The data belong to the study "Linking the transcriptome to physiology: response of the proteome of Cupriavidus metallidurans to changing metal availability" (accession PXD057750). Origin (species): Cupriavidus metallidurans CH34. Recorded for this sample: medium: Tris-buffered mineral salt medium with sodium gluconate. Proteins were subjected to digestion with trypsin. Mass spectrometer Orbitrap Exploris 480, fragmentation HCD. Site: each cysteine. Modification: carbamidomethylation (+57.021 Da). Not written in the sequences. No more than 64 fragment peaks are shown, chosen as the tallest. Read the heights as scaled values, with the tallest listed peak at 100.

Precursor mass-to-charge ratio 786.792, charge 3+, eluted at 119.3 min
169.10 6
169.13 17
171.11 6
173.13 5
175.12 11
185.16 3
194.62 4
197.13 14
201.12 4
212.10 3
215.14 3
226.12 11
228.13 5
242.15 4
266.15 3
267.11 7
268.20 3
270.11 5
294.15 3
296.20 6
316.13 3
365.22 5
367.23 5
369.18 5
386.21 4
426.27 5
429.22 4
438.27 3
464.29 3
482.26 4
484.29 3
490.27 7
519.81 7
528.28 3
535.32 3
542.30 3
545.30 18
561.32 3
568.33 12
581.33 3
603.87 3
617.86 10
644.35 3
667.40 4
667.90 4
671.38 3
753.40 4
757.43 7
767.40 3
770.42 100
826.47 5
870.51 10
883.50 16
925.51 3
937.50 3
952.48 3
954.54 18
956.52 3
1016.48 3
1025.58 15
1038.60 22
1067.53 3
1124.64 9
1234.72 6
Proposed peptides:
1. LSKPM[Oxidation]ALLPAPVVAALPQPVSSR (near certain, 99%)
Molecular formula: C107H184N28O29S; Theoretical neutral mass: 2357.3505 Da; Bond coverage: 15 of 22; Measured neutral mass: 2357.354 Da; Order taken from the database: L1-S2, K3-P4, M5-A6, P17-Q18, P19-S22
Identified fragments:
y1 175.12
y5 545.30
y7 770.42
y8 883.50
y9 954.54
y10 1025.58
y11 1124.64
b2 201.12
b4 426.27
b6 644.35
b7 757.43
b8 870.51
b9^2 484.29
b10 1038.60
b10^2 519.81
b11^2 568.33
b12 1234.72
b12^2 617.86
b13^2 667.40
y5-NH3 528.28
a2 173.13
int PA 169.10
int PV-CO 169.13
int VA 171.11
int PV 197.13
int PQ 226.12
int VAA 242.15
int PAP 266.15
int PVV 296.20
int PM[Oxidation]A 316.13
int PAPV 365.22
int APVV 367.23
int PM[Oxidation]AL 429.22
int PVVAA 438.27
int PAPVV 464.29
int PAPVVA 535.32
b13^2 isotope 667.90